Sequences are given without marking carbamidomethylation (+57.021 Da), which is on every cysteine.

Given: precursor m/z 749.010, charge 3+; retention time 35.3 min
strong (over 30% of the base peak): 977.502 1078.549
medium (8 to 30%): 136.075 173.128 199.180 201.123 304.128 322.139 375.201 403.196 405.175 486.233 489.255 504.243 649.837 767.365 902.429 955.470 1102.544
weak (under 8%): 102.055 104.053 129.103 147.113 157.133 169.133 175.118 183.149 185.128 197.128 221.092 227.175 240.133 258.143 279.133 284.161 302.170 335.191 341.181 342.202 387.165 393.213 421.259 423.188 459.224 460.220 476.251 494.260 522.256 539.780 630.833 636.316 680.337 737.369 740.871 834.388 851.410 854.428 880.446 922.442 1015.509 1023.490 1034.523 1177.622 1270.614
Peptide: IALDYEQEMETANTSSSVEK, fairly high, 90%
Monoisotopic mass: 2244.0104 Da
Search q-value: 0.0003
Source protein: Actin-11 (ACT11, P53496)
Residues: 221-240
Precursor neutral mass: 2244.008 Da
Peptide ends: one end was not made by the enzyme
Fragment matches:
- 102.055: immonium E
- 104.053: immonium M
- 129.103: y1-H2O
- 136.075: immonium Y
- 147.113: y1
- 157.133: a2
- 185.128: b2
- 258.143: y2-H2O
- 636.316: y6
- 737.369: y7
- 834.388: y8-NH3
- 851.410: y8
- 922.442: y9
- 1023.490: y10

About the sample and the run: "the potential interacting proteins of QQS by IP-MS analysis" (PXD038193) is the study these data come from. The sample was sourced from Arabidopsis thaliana. Sample details: material: anthers; time: flower stage 12-15; genotype: wild type; extract: anti-FLAG immunoprecipitation. The protease here was trypsin. MS2 spectra: HCD, acquired on LTQ.